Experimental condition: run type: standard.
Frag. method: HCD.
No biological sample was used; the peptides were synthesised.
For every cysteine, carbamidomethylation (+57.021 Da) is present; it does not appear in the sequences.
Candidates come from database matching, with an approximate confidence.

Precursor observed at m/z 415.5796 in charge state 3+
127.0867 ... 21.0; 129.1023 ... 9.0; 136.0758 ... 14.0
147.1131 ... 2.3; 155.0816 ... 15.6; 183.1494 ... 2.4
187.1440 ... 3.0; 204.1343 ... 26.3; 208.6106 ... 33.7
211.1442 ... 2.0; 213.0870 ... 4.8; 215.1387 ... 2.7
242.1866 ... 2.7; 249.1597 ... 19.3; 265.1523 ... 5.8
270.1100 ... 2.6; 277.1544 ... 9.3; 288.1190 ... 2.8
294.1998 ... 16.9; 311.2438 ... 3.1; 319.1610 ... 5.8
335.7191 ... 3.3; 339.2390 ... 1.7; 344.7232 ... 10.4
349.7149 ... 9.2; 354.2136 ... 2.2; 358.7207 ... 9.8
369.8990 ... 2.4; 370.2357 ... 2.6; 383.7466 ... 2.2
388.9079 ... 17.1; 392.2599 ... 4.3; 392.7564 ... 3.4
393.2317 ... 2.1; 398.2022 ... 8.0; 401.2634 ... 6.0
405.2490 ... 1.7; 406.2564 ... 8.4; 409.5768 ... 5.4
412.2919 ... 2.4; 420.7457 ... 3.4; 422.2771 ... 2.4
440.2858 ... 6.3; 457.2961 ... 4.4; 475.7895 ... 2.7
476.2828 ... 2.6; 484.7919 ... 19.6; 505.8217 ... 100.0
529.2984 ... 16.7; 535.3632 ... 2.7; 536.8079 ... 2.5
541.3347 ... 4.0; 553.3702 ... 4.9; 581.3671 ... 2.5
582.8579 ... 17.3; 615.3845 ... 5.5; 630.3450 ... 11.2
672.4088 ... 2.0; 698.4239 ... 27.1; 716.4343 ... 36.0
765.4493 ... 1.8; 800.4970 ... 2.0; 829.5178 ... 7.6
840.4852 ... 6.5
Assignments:
147.11	y1 +K
204.13	y2 +G
319.16	y3 +D
208.61	y4^2 +P
529.30	y5 +L
265.15	y5^2
630.35	y6 +T
840.49	y8 +PI
420.75	y8^2
484.79	y9^2 +K
541.33	y10^2 +I
277.15	b2 +YI
405.25	b3 +K
615.38	b5 +PI
716.43	b6 +T
358.72	b6^2
829.52	b7 +L
129.10	y1-18
398.20	y4-18
475.79	y9-18^2
476.28	y9-17^2
698.42	b6-18
349.71	b6-18^2
406.26	b7-18^2
249.16	a2
409.58	precursor-18^3
183.15	internal PI-28
187.14	internal IT-28
211.14	internal PI
213.09	internal PD
215.14	internal IT
242.19	internal IK
270.11	internal PDG
339.24	internal IKP
440.29	internal KPIT
136.08	immonium Y
Call: YIKPITLPDGK (very strong)
PTMs: none | Theoretical neutral mass: 1243.7176 Da | Explained intensity: 57% | Backbone bonds with an ion: 9 of 10 | Precursor neutral mass: 1243.717 Da